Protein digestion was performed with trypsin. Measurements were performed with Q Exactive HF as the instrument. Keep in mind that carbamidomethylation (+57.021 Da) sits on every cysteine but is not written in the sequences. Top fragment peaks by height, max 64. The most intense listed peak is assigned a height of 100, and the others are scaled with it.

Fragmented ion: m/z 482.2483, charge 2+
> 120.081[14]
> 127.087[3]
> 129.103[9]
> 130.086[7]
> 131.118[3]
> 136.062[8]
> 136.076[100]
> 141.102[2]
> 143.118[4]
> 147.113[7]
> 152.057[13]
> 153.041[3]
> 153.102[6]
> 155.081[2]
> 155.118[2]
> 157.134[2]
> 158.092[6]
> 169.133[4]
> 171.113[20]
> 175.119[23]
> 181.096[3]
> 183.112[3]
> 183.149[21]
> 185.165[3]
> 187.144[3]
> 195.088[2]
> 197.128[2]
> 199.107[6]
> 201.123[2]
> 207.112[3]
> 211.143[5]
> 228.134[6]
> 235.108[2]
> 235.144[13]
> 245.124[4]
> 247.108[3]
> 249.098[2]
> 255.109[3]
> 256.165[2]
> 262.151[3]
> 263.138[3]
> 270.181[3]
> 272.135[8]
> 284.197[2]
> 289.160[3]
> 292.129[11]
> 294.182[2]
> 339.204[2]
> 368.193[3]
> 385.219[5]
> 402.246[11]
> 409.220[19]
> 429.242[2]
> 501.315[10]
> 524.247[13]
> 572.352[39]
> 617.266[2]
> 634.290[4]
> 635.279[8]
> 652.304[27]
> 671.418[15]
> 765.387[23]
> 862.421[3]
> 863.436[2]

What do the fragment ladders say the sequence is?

Since the precursor at m/z 482.2483 has charge 2+, its neutral mass is 962.482 Da.

Reading from the C-terminal end, the y series starts at water plus a proton (19.018):
y1 175.119: +156.101 = R
y2 262.151: +87.032 = S
y3 409.220: +147.069 = F
y4 524.247: +115.027 = D
y5 652.304: +128.057 = Q
y6 765.387: +113.083 = L/I
Taking the last y ion from MH+ leaves 198.10 = maybe P + T; order not shown

Combined: (198.10 Da)LQDFSR. These steps give only the mass of each gap. I and L are not distinguished.

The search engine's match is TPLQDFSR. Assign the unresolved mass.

The gap of 198.10 is TP, calculated 198.100.
Calculated mass 962.482 Da; observed 962.482 Da.

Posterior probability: 99%
Matched peaks: 120.081 is imm F; 158.092 is y1-NH3; 171.113 is a2; 175.119 is y1; 181.096 is b2-H2O; 199.107 is b2; 245.124 is y2-NH3; 262.151 is y2; 284.197 is a3; 294.182 is b3-H2O; 339.204 is internal PLQ; 409.220 is y3; 524.247 is y4; 634.290 is y5-H2O; 635.279 is y5-NH3; 652.304 is y5; 765.387 is y6